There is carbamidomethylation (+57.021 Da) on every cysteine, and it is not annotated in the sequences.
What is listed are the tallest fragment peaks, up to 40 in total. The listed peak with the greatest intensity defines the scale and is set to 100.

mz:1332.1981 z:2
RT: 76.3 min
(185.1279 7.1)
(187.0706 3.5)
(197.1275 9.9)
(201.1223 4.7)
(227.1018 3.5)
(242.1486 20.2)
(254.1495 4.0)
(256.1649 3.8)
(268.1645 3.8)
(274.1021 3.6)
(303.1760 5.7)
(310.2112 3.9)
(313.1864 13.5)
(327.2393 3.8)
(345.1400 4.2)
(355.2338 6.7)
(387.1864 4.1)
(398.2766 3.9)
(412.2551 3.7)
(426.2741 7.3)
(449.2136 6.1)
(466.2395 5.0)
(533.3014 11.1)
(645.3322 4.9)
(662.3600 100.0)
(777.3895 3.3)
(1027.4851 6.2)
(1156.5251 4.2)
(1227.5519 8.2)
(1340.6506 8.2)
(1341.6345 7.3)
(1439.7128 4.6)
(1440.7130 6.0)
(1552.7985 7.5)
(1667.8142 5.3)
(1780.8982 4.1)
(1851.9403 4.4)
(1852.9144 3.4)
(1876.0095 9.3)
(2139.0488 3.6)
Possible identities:
#1 GIALAVTDAALDLVLAESYDPVYGAR	confident, 99%
Modified residues: none
Calculated mass: 2662.3854 Da
Mass error: -1.4 ppm
Matched intensity: 79%
Neutral mass: 2662.382 Da
Order taken from the database: G1-A3, T7-A9, S18-Y19, P21-V22, G24-R26
Annotated peaks: y3 303.1760; y4 466.2395; y6 662.3600; y7 777.3895; y9 1027.4851; y10 1156.5251; y11 1227.5519; y12 1340.6506; y13 1439.7128; y14 1552.7985; y15 1667.8142; y16 1780.8982; y17 1851.9403; y20 2139.0488; b3 242.1486; b4 355.2338; b5 426.2741; y4-NH3 449.2136; y6-NH3 645.3322; a4 327.2393; a5 398.2766; int IA 185.1279; int DA 187.0706; int PV 197.1275; int VT 201.1223; int ALA 256.1649; int AVTD 387.1864; y13 13C 1440.7130

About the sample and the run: Enzyme: trypsin. Precursors were fragmented using HCD.